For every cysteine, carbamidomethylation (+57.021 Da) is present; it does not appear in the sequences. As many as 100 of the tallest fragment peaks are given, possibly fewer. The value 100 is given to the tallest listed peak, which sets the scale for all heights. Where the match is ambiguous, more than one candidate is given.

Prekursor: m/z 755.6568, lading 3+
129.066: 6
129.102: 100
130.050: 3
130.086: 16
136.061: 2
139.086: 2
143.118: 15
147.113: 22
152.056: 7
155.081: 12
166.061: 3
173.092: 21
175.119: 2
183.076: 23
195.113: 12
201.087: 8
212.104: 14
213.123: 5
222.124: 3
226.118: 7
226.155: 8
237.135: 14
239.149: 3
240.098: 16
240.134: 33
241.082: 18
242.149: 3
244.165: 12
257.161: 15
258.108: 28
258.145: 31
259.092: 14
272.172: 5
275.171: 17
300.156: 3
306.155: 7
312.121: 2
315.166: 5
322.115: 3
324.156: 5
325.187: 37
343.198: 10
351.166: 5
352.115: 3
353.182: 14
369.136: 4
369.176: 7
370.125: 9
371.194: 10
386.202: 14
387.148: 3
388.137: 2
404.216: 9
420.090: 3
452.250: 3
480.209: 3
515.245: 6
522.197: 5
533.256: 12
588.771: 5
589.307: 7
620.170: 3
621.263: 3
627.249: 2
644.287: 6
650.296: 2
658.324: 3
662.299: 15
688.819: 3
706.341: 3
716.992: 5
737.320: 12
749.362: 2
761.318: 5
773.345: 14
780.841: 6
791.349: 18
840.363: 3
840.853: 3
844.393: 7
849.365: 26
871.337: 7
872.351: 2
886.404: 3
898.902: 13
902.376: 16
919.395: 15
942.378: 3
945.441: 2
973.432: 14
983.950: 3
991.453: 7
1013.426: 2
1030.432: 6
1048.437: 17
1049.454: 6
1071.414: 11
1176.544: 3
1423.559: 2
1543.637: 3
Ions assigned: 147.113 -> y1+ +K, 275.171 -> y2+ +Q, 404.216 -> y3+ +E, 533.256 -> y4+ +E, 662.299 -> y5+ +E, 791.349 -> y6+ +E, 919.395 -> y7+ +Q, 1048.437 -> y8+ +E, 1176.544 -> y9+ +K, 588.771 -> y9++, 688.819 -> y11++ +AE, 201.087 -> b2+ +EA, 258.108 -> b3+ +G, 371.194 -> b4+ +I, 129.102 -> y1-H2O+, 130.086 -> y1-NH3+, 257.161 -> y2-H2O+, 258.145 -> y2-NH3+, 386.202 -> y3-H2O+, 515.245 -> y4-H2O+, 644.287 -> y5-H2O+, 773.345 -> y6-H2O+, 902.376 -> y7-NH3+, 1030.432 -> y8-H2O+, 737.320 -> y12-H2O++, 780.841 -> y13-H3PO4++, 849.365 -> y14-H3PO4++, 898.902 -> y15-H3PO4++, 983.950 -> y17-H3PO4++, 183.076 -> b2-H2O+, 240.098 -> b3-H2O+, 353.182 -> b4-H2O+, 452.250 -> b5-H2O+, 589.307 -> b6-H2O+, 871.337 -> b8-H2O+, 942.378 -> b9-H2O+, 991.453 -> b10-H3PO4+, 1071.414 -> b10-H2O+, 173.092 -> a2+, 343.198 -> a4+, 129.066 -> AG internal, 237.135 -> VH internal, 241.082 -> EE-H2O internal, 242.149 -> AGI internal, 259.092 -> EE internal, 370.125 -> EEE-H2O internal, 387.148 -> EQE internal, 388.137 -> EEE internal, 420.090 -> HS[+79.9663]D internal
Ranked matches:
- EAGIVHS[+79.9663]DAEKEQEEEEQK (very high)
Modifications: phosphorylation on S7
Chemical formula: C89H142N25O42P
Theoretical neutral mass: 2263.9482 Da
Explained intensity: 68%
Bond coverage: 13 of 18
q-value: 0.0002
Protein: Pinin (Pnn, O35691)
Position in protein: 340-358
Species: Mus musculus
Order not shown by the fragments: E1-A2, V5-D8, A9-E10

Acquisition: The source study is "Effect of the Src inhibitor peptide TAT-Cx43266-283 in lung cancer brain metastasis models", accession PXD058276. The origin of the sample is Mus musculus. Lysis in 8 M urea/HEPES with phosphatase inhibitors, reduction with DTT, alkylation with iodoacetamide, immobilized trypsin digestion, AssayMAP Bravo desalting and TiO2 phosphopeptide enrichment; LC-MS/MS on a Q Exactive. Recorded for this sample: extract: phosphopeptides (titanium dioxide enrichment). Protein cleavage by trypsin. Recorded on Q Exactive.